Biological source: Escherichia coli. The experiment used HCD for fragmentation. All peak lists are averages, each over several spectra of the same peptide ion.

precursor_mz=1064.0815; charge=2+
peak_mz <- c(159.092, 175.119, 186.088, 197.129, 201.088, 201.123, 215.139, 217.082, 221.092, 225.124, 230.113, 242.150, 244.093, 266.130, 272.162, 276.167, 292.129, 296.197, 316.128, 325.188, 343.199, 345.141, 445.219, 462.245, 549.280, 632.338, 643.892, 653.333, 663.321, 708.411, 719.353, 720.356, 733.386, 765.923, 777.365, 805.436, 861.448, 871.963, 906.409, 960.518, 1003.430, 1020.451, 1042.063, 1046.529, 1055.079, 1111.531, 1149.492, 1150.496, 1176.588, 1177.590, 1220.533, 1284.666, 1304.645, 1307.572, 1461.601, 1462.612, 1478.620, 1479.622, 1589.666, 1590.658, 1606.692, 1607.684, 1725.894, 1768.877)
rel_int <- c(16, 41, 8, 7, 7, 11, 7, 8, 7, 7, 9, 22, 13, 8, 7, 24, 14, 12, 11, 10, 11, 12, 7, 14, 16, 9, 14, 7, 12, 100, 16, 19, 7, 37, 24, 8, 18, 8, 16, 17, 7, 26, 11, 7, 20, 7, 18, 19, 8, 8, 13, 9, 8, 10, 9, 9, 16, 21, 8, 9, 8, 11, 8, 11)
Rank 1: VTIAPDDERVLLGVAGFQAR, 0.90
Modifications: none | Matched intensity: 29% | Bond coverage: 7 of 19 | Source protein: tRNA-modifying protein YgfZ (ygfZ, P0ADE8) | Order not shown by the fragments: V1-T2, I3-A4, P5-D6, R9-L12, G13-A19
Identified fragments: 175.119 -> y1+, 805.436 -> y8+, 643.892 -> y12++, 708.411 -> y13++, 765.923 -> y14++, 871.963 -> y16++, 201.123 -> b2+, 1725.894 -> y16-NH3+, 296.197 -> b3-H2O+, 1055.079 -> parent-H2O++